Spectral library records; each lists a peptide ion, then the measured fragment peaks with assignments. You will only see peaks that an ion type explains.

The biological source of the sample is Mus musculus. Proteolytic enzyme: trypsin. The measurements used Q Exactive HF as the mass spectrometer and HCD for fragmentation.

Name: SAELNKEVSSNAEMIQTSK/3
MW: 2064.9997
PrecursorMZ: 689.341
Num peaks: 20
129.103 96 y1-H2O
130.087 25 y1-NH3
131.082 100 a2
147.113 55 y1
159.077 70 b2
201.087 30 int. AE
215.140 17 int. EL-CO
234.145 36 y2
242.150 18 int. IQ
243.135 17 int. EL
243.145 18 int. NK
288.119 41 b3
335.193 53 y3
445.241 20 y4-H2O
446.225 36 y4-NH3
463.251 34 y4
576.337 36 y5
707.377 49 y6
772.383 25 b7
836.422 45 y7
Chance of being right: 99%

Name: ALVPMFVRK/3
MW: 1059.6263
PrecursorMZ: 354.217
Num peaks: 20
120.081 38 imm. F
129.103 18 y1-H2O
130.087 9 y1-NH3
147.113 9 y1
157.134 95 a2
185.129 28 b2
201.106 51 int. PM-CO
229.101 19 int. PM
279.116 6 int. MF
286.187 10 y2-NH3
303.215 5 y2
385.256 7 y3-NH3
389.226 7 y6++
402.283 14 y3
532.325 11 y4-NH3
534.287 5 int. MFVR
549.351 100 y4
663.366 8 y5-NH3
680.392 76 y5
777.445 31 y6
Chance of being right: 99%

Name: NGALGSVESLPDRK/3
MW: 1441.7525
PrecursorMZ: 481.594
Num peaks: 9
129.103 100 y1-H2O
130.087 31 y1-NH3
147.113 31 y1
172.072 24 b2
243.109 27 b3
303.214 24 y2
515.294 87 y4
715.411 41 y6
844.454 31 y7
Chance of being right: 99%

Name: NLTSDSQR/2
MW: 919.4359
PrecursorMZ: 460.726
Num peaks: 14
112.087 7 imm. R-NH3
158.093 21 y1-NH3
175.119 74 y1
200.140 100 a2
211.108 12 b2-NH3
216.098 11 int. SQ
228.134 15 b2
286.151 12 y2-NH3
303.177 7 y2
390.210 66 y3
505.237 16 y4
592.269 46 y5
675.306 7 y6-H2O
693.317 98 y6
Chance of being right: 99%

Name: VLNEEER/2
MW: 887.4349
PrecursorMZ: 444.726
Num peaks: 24
112.087 2 imm. R-NH3
158.093 8 y1-NH3
175.119 34 y1
185.165 71 a2
213.160 12 b2
226.082 3 int. NE-H2O
228.134 4 int. LN
241.082 3 int. EE-H2O
244.093 9 int. NE
259.093 3 int. EE
286.151 4 y2-H2O
287.135 6 y2-NH3
304.162 35 y2
373.135 5 int. NEE
415.194 3 y3-H2O
416.178 3 y3-NH3
433.204 17 y3
544.237 5 y4-H2O
562.247 19 y4
658.280 2 y5-H2O
659.264 31 y5-NH3
676.290 100 y5
772.348 6 y6-NH3
789.375 36 y6
Chance of being right: 99%